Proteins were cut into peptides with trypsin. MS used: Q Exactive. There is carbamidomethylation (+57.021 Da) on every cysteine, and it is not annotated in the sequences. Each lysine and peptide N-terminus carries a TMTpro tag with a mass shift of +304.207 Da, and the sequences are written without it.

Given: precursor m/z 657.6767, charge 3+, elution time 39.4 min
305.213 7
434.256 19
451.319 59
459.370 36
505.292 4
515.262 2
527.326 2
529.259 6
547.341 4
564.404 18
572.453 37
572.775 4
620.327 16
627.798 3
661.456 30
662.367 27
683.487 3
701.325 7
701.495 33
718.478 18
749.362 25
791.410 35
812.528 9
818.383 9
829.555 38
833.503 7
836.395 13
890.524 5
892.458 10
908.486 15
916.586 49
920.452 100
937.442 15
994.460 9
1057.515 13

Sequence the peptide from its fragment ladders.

The neutral mass of the precursor (m/z 657.6767, 3+) is 1970.008 Da.

Reading from the C-terminal end, the y series starts at water plus a proton (19.018):
y1 451.319: +432.301 = K(+304.21)
y2 564.404: +113.085 = L/I
y3 661.456: +97.052 = P
y4 718.478: +57.022 = G
y5 833.503: +115.025 = D
y6 890.524: +57.021 = G
Taking the last y ion from MH+ leaves 1080.49 = a stretch of undetermined residues

Beginning at a proton (1.007), read the b ions from the N-terminus:
b1 434.256: +433.249 = E with the terminal +304.21
b2 505.292: +71.036 = A
b4 749.362: +244.070 = perhaps D + E, or M(+15.99) + P (order unknown)
b5 836.395: +87.033 = S
b6 937.442: +101.047 = T
b7 994.460: +57.018 = G

Between the cleavages of b 994.460 and y 890.524, by the precursor mass: 87.04 = S

Combined: EA{244.070}STGSGDGPLK. These steps give only the mass of each gap. L = Leu or Ile.

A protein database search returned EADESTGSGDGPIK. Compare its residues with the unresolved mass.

244.070 = DE (calculated 244.070)
Whole peptide: calculated 1970.009 Da, measured 1970.008.

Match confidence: 99%
Matched peaks:
  305.213 tag ion
  434.256 b1+
  451.319 y1+
  505.292 b2+
  564.404 y2+
  661.456 y3+
  718.478 y4+
  749.362 b4+
  818.383 b5-H2O+
  833.503 y5+
  836.395 b5+
  890.524 y6+
  937.442 b6+
  994.460 b7+